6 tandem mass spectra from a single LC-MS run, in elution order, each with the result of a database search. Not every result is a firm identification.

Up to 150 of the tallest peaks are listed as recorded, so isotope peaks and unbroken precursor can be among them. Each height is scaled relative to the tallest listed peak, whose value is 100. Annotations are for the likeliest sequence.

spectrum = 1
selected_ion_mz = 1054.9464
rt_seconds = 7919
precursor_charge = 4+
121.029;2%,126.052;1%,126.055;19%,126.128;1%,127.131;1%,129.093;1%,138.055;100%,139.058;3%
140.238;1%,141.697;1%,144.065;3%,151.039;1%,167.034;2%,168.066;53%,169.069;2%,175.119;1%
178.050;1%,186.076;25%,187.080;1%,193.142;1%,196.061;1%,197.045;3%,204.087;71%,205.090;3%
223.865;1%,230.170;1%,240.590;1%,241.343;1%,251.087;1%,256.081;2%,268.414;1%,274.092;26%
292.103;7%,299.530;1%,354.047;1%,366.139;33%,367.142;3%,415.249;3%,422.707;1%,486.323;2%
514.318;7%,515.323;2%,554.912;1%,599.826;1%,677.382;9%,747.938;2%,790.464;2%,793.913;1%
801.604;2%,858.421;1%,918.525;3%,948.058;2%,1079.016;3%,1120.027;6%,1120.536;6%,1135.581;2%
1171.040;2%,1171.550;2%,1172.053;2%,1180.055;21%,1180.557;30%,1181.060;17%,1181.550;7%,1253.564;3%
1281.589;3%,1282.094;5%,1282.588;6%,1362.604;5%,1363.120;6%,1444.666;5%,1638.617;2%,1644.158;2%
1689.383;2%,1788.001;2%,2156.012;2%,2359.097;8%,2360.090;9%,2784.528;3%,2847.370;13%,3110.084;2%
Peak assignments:
ion	m/z
y1 +R	175.12
b2 +[TMT6plex]-GQ	415.25
b3 +V	514.32
b4 +Y	677.38
b5 +L	790.46
b6 +Q	918.53
b8 +C[Carbamidomethyl]G	1135.58
a3	486.32
HexNAc fragment oxonium	138.06
HexNAc fragment oxonium	144.07
HexNAc-2H2O oxonium	168.07
HexNAc-H2O oxonium	186.08
HexNAc oxonium	204.09
HexHexNAc oxonium	366.14
Y1 2+	1180.06
Y2 2+	1281.59
Y0	2156.01
Y1	2359.10
intact tag	230.17
reporter	126.13
reporter	127.13
HexNAc fragment oxonium 13C	139.06
HexNAc-2H2O oxonium 13C	169.07
HexNAc-H2O oxonium 13C	187.08
HexNAc oxonium 13C	205.09
HexHexNAc oxonium 13C	367.14
b3 13C	515.32
Y1 2+ 13C	1180.56
Y1 2+ 13C2	1181.06
Y2 2+ 13C	1282.09
Y2 2+ 13C2	1282.59
Y1 13C	2360.09
Matches:
1) [TMT6plex]-GQVYLQC[Carbamidomethyl]GTPC[Carbamidomethyl]NLTC[Carbamidomethyl]R carrying about 2061 Da of N-glycan of unsettled composition 0.90
Observed mass: 4215.756 Da

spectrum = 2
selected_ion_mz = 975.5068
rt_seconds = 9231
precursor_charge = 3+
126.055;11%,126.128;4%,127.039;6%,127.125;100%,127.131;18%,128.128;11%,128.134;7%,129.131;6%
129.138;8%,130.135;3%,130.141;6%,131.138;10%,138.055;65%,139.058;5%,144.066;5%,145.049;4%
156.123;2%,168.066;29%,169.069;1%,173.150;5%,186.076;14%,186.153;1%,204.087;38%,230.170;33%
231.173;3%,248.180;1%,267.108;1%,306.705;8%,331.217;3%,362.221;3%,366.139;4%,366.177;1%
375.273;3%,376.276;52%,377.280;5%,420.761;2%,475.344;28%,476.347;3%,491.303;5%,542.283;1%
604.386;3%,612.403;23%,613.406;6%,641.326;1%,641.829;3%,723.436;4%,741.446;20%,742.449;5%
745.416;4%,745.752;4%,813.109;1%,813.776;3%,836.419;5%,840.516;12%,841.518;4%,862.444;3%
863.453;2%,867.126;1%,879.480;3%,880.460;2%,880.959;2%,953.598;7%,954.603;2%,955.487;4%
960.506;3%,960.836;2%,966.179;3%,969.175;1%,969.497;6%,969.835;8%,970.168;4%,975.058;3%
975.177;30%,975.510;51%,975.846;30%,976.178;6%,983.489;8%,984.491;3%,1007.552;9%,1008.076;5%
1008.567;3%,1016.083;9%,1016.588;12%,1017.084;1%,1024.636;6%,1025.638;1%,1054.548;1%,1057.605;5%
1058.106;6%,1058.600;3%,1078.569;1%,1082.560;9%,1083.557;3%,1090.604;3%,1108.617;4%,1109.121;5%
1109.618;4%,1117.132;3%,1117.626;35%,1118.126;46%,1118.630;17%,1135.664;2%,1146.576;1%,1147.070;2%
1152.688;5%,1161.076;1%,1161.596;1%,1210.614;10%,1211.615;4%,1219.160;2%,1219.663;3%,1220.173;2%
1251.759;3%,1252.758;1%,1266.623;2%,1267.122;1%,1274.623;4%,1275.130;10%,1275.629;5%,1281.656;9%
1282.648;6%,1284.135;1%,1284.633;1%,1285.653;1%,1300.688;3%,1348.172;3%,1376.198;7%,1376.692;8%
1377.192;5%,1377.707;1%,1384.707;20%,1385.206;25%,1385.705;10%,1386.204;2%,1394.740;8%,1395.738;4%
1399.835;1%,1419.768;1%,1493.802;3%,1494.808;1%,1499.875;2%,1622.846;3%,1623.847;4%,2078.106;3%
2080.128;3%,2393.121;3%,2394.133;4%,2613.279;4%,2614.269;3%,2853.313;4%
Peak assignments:
ion	m/z
y1 +K[TMT6plex]	376.28
y2 +V	475.34
y3 +H	612.40
y3 2+	306.71
y4 +E	741.45
y5 +V	840.52
y5 2+	420.76
y6 +L	953.60
y7 +A	1024.64
y8 +Q	1152.69
y9 +V	1251.76
y11 +TF	1499.88
b1 +[TMT6plex]-T	331.22
b6	879.48
b8 +QA	1078.57
b11 +LVE	1419.77
y4-H2O	723.44
y4-H2O 2+	362.22
y8-NH3	1135.66
b6-NH3	862.44
HexNAc fragment oxonium	138.06
HexNAc fragment oxonium	144.07
HexNAc-2H2O oxonium	168.07
HexNAc-H2O oxonium	186.08
HexNAc oxonium	204.09
HexHexNAc oxonium	366.14
Y1 3+	745.42
Y2 3+	813.11
Y3 3+	867.13
Y0 2+	1016.08
Y1 2+	1117.63
Y2 2+	1219.16
internal-EH	267.11
internal-VEH	366.18
intact tag	230.17
reporter	126.13
reporter	127.13
reporter	127.13
reporter	128.13
reporter	128.13
reporter	129.13
reporter	129.14
reporter	130.14
reporter	130.14
reporter	131.14
HexNAc fragment oxonium 13C	139.06
HexNAc-2H2O oxonium 13C	169.07
intact tag 13C	231.17
y1 13C	377.28
y2 13C	476.35
y3 13C	613.41
y4 13C	742.45
Y1 3+ 13C	745.75
y5 13C	841.52
b6-NH3 13C	863.45
y6 13C	954.60
Y0 2+ 13C	1016.59
Y0 2+ 13C2	1017.08
y7 13C	1025.64
Y1 2+ 13C	1118.13
Y1 2+ 13C2	1118.63
Y2 2+ 13C	1219.66
Y2 2+ 13C2	1220.17
y9 13C	1252.76
Matches:
1) [TMT6plex]-TNSTFVQALVEHVK[TMT6plex], glycosylated (about 892 Da of glycan, composition uncertain), taking the precursor as the M+1 isotope peak 0.90
Observed mass: 2923.499 Da

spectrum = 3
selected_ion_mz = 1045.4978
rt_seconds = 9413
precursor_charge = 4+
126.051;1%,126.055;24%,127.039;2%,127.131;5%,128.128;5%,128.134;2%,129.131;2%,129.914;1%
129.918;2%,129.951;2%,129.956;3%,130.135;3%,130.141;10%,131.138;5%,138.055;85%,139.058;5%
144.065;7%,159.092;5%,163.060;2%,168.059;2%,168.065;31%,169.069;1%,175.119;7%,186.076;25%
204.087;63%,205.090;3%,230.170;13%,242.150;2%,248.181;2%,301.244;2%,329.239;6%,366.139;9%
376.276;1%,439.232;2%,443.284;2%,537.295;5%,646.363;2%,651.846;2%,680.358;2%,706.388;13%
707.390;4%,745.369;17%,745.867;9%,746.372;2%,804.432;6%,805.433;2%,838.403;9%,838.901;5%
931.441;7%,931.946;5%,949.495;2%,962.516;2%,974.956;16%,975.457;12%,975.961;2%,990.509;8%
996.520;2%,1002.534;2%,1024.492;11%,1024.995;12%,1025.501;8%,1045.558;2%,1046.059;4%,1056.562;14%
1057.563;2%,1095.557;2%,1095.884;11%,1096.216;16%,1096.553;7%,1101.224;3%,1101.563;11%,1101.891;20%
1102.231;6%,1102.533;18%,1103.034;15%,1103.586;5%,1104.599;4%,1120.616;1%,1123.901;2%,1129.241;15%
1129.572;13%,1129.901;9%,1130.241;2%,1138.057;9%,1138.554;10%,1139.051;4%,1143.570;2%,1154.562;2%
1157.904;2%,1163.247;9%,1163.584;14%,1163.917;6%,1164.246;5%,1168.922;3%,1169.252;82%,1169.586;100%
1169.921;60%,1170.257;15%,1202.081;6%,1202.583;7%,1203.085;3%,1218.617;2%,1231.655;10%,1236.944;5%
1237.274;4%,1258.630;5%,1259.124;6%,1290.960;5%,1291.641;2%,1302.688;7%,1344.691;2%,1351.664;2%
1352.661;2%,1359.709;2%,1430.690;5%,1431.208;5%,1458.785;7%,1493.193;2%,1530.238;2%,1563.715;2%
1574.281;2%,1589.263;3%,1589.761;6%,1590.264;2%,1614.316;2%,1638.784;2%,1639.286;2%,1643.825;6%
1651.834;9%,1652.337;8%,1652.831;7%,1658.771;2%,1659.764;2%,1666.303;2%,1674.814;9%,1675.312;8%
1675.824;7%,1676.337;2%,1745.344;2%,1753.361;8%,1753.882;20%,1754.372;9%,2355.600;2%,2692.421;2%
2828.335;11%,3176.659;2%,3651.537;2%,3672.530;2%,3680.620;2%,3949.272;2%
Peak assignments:
ion	m/z
y1 +R	175.12
y3 +YT	439.23
y6 +PGI	706.39
y9 2+ +PNR	537.30
y13 2+	745.37
y15 2+ +GE	838.40
y16 2+ +W	931.44
y17 2+ +S	974.96
y18 2+ +V	1024.49
y20 2+ +GV	1102.53
y21 2+ +A	1138.06
y22 2+ +Q	1202.08
y23 2+ +L	1258.63
y24 2+ +W	1351.66
y26 2+ +GT	1430.69
b1 +[TMT6plex]-V	329.24
b2 +N	443.28
y9-NH3	1056.56
y15-NH3	1658.77
a1	301.24
HexNAc fragment oxonium	138.06
HexNAc fragment oxonium	144.07
HexNAc-2H2O oxonium	168.07
HexNAc-H2O oxonium	186.08
HexNAc oxonium	204.09
HexHexNAc oxonium	366.14
Y0 3+	1101.56
Y1 3+	1169.25
Y2 3+	1236.94
Y3 3+	1290.96
Y0 2+	1651.83
Y1 2+	1753.36
internal-LQ	242.15
imm(W)	159.09
intact tag	230.17
reporter	127.13
reporter	128.13
reporter	128.13
reporter	129.13
reporter	130.14
reporter	130.14
reporter	131.14
HexNAc fragment oxonium 13C	139.06
HexNAc-2H2O oxonium 13C	169.07
HexNAc oxonium 13C	205.09
y6 13C	707.39
y13 2+ 13C	745.87
y13 2+ 13C2	746.37
y15 2+ 13C	838.90
y16 2+ 13C	931.95
y17 2+ 13C	975.46
y17 2+ 13C2	975.96
y18 2+ 13C	1025.00
y18 2+ 13C2	1025.50
y9-NH3 13C	1057.56
Y0 3+ 13C	1101.89
Y0 3+ 13C2	1102.23
y20 2+ 13C	1103.03
y21 2+ 13C	1138.55
y21 2+ 13C2	1139.05
Y1 3+ 13C	1169.59
Y1 3+ 13C2	1169.92
Y1 3+ 13C3	1170.26
y22 2+ 13C	1202.58
y22 2+ 13C2	1203.09
Y2 3+ 13C	1237.27
y23 2+ 13C	1259.12
Y0 2+ 13C	1652.34
Y0 2+ 13C2	1652.83
y15-NH3 13C	1659.76
Matches:
1) [TMT6plex]-VNGTWLQAGVVSWGEGC[Carbamidomethyl]AQPNRPGIYTR plus an N-glycan near 876 Da; its composition is open 0.90
Observed mass: 4177.962 Da

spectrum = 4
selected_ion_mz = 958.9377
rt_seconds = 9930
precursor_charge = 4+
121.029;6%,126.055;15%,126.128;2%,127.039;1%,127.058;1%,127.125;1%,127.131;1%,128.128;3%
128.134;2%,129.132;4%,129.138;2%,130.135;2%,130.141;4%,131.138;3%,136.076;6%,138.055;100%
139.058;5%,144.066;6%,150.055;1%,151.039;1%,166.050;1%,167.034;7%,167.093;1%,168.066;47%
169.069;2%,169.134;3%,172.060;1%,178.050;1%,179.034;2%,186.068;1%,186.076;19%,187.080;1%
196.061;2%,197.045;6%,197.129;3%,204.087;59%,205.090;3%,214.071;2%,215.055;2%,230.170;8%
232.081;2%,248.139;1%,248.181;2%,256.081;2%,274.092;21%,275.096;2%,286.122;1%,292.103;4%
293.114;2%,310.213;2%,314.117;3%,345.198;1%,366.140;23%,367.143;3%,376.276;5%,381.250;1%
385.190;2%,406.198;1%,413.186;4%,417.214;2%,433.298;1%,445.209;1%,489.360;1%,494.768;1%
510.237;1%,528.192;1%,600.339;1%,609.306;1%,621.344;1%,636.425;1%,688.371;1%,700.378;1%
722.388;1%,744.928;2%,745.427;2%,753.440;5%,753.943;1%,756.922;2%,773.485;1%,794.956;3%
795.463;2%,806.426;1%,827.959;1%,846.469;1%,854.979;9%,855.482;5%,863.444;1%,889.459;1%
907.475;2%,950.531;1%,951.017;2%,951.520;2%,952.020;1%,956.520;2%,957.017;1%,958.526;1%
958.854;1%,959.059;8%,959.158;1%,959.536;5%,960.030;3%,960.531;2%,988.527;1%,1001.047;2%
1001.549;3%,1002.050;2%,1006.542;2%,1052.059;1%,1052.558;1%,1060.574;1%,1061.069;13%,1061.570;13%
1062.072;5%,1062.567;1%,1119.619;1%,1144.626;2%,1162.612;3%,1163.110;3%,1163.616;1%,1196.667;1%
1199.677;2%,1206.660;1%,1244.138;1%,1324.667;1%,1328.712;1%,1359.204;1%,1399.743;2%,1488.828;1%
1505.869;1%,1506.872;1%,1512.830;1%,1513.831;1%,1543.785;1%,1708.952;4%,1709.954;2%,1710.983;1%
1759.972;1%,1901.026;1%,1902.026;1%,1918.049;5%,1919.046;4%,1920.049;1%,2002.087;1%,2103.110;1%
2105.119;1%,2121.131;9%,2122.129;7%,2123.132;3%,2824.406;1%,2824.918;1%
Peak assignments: none
Matches: unknown
Observed mass: 3831.722 Da

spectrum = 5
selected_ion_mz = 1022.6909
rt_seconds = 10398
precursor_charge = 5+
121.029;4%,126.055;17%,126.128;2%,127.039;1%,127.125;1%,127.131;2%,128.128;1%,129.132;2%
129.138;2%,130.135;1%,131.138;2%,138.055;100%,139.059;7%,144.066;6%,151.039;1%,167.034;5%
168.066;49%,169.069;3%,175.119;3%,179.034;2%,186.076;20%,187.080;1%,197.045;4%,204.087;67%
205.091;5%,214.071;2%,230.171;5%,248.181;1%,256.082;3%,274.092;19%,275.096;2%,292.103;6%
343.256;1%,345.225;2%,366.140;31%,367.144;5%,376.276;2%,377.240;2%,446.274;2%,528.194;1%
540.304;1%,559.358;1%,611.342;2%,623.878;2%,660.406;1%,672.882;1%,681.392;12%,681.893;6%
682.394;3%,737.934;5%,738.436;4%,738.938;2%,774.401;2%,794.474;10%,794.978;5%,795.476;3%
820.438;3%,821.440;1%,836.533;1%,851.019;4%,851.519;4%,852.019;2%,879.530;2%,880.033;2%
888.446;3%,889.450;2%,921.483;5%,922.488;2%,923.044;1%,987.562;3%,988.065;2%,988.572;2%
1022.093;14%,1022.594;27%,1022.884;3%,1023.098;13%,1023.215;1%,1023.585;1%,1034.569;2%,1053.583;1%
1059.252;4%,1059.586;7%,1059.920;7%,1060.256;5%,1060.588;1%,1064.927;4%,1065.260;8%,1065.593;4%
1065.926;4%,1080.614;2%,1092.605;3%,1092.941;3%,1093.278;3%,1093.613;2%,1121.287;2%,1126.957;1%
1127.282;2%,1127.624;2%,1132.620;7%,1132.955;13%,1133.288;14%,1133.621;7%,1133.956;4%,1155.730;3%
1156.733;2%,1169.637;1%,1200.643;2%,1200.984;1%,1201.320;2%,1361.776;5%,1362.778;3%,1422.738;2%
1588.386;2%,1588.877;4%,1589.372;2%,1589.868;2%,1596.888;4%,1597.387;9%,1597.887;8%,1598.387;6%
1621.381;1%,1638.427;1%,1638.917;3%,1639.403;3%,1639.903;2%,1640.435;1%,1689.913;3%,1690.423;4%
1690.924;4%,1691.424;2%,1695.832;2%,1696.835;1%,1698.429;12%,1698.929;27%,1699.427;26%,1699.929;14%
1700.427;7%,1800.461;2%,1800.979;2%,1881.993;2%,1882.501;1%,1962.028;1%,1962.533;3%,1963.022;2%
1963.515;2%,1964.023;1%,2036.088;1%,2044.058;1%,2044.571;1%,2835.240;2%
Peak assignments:
ion	m/z
y1 +R	175.12
y3 +GL	345.23
y4 +T	446.27
y5 +L	559.36
y6 +T	660.41
y7 +C[Carbamidomethyl]	820.44
y8 +T	921.48
y9 +L	1034.57
b1 +[TMT6plex]-L	343.26
b5	836.53
b9 2+	623.88
b10 +D	1361.78
b10 2+	681.39
b11 2+ +L	737.93
b12 2+ +L	794.47
b13 2+ +L	851.02
b14 2+ +G	879.53
b15 2+ +S	923.04
b16 2+ +E	987.56
b10-NH3 2+	672.88
HexNAc fragment oxonium	138.06
HexNAc fragment oxonium	144.07
HexNAc-2H2O oxonium	168.07
HexNAc-H2O oxonium	186.08
HexNAc oxonium	204.09
HexHexNAc oxonium	366.14
Hex2HexNAc oxonium	528.19
Y0 3+	1064.93
Y1 3+	1132.62
Y0 2+	1596.89
Y1 2+	1698.43
Y4 2+	1962.03
intact tag	230.17
reporter	126.13
reporter	127.13
reporter	127.13
reporter	128.13
reporter	129.13
reporter	129.14
reporter	130.14
reporter	131.14
HexNAc fragment oxonium 13C	139.06
HexNAc-2H2O oxonium 13C	169.07
HexNAc-H2O oxonium 13C	187.08
HexNAc oxonium 13C	205.09
HexHexNAc oxonium 13C	367.14
b10 2+ 13C	681.89
b10 2+ 13C2	682.39
b11 2+ 13C	738.44
b11 2+ 13C2	738.94
b12 2+ 13C	794.98
b12 2+ 13C2	795.48
y7 13C	821.44
b13 2+ 13C	851.52
b13 2+ 13C2	852.02
b14 2+ 13C	880.03
y8 13C	922.49
b16 2+ 13C	988.07
b16 2+ 13C2	988.57
Y0 3+ 13C	1065.26
Y0 3+ 13C2	1065.59
Y0 3+ 13C3	1065.93
Y1 3+ 13C	1132.96
Y1 3+ 13C2	1133.29
Y1 3+ 13C3	1133.62
b10 13C	1362.78
Y0 2+ 13C	1597.39
Y0 2+ 13C2	1597.89
Y0 2+ 13C3	1598.39
Y1 2+ 13C	1698.93
Y1 2+ 13C2	1699.43
Y1 2+ 13C3	1699.93
Y4 2+ 13C	1962.53
Y4 2+ 13C2	1963.02
Y4 2+ 13C3	1963.52
Matches:
1) [TMT6plex]-LSLHRPALEDLLLGSEANLTC[Carbamidomethyl]TLTGLR carrying about 1915 Da of N-glycan of unsettled composition, taking the precursor as the M+2 isotope peak 0.90
Observed mass: 5108.418 Da

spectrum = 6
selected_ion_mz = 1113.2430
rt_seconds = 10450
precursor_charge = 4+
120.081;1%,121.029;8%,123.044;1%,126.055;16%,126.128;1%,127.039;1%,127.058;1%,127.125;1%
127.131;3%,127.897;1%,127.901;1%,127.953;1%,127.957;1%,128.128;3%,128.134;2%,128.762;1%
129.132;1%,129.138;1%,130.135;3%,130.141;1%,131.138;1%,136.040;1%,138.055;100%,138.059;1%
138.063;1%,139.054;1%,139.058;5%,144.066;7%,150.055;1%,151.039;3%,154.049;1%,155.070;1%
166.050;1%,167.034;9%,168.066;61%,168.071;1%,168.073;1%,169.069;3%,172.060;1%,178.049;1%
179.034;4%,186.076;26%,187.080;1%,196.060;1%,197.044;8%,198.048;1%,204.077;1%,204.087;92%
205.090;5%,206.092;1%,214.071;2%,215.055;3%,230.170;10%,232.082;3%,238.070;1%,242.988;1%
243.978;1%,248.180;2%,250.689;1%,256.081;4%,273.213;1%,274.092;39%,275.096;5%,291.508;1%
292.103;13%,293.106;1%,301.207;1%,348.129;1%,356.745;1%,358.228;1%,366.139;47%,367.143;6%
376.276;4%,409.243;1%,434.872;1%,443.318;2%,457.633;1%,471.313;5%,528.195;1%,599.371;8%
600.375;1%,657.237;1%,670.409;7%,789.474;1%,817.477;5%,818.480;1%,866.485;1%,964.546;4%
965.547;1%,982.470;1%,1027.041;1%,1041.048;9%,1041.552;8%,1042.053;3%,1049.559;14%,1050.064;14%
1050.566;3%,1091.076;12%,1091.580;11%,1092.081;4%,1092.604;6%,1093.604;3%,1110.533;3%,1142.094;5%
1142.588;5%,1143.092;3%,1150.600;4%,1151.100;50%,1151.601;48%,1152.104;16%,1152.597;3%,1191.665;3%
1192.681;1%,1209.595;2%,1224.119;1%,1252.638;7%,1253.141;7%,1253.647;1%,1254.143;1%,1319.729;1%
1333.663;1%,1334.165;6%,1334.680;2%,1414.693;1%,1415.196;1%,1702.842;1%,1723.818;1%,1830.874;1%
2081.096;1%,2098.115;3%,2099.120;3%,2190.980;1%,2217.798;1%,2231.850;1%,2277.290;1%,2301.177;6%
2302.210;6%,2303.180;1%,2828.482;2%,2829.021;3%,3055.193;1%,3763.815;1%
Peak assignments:
ion	m/z
y1 +K[TMT6plex]	376.28
b1 +[TMT6plex]-A	301.21
b2 +G	358.23
b3 +L	471.31
b4 +Q	599.37
b5 +A	670.41
b6 +F	817.48
b7 +F	964.55
b8 +Q	1092.60
b9 +V	1191.67
b10 +Q	1319.73
a3	443.32
HexNAc fragment oxonium	138.06
HexNAc fragment oxonium	144.07
HexNAc-2H2O oxonium	168.07
HexNAc-H2O oxonium	186.08
HexNAc oxonium	204.09
NeuAc-H2O oxonium	274.09
NeuAc oxonium	292.10
HexHexNAc oxonium	366.14
Hex2HexNAc oxonium	528.20
HexHexNAcNeuAc oxonium	657.24
Y0 2+	1049.56
Y1 2+	1151.10
Y1+Fuc 2+	1224.12
Y2 2+	1252.64
Y3 2+	1333.66
Y4 2+	1414.69
Y0	2098.12
Y1	2301.18
intact tag	230.17
reporter	126.13
reporter	127.13
reporter	127.13
reporter	128.13
reporter	128.13
reporter	129.13
reporter	129.14
reporter	130.14
reporter	130.14
reporter	131.14
HexNAc-2H2O oxonium 13C	169.07
HexNAc-H2O oxonium 13C	187.08
HexNAc oxonium 13C	205.09
HexNAc oxonium 13C2	206.09
NeuAc-H2O oxonium 13C	275.10
NeuAc oxonium 13C	293.11
HexHexNAc oxonium 13C	367.14
b4 13C	600.38
b6 13C	818.48
b7 13C	965.55
Y0 2+ 13C	1050.06
Y0 2+ 13C2	1050.57
b8 13C	1093.60
Y1 2+ 13C	1151.60
Y1 2+ 13C2	1152.10
Y1 2+ 13C3	1152.60
Y2 2+ 13C	1253.14
Y2 2+ 13C2	1253.65
Y2 2+ 13C3	1254.14
Y3 2+ 13C	1334.17
Y4 2+ 13C	1415.20
Y0 13C	2099.12
Matches:
1) [TMT6plex]-AGLQAFFQVQEC[Carbamidomethyl]N[Glycan:HexNAc4Hex5Fuc1NeuAc2]K[TMT6plex] via the M+1 peak 0.90
PTMs: a TMT 6/10/11-plex tag on the N-terminus, carbamidomethylation on C12, an N-glycan of composition HexNAc4Hex5Fuc1NeuAc2 on N13 and a TMT 6/10/11-plex tag on K14
Observed mass: 4448.943 Da (M+1 peak)

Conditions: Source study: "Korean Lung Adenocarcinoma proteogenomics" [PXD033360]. Material from Homo sapiens was analysed. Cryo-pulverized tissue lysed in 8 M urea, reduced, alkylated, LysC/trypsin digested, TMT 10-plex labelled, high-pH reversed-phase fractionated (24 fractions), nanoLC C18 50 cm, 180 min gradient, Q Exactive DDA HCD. Proteins were digested with trypsin. Fragment spectra were generated by HCD and measured on Q Exactive.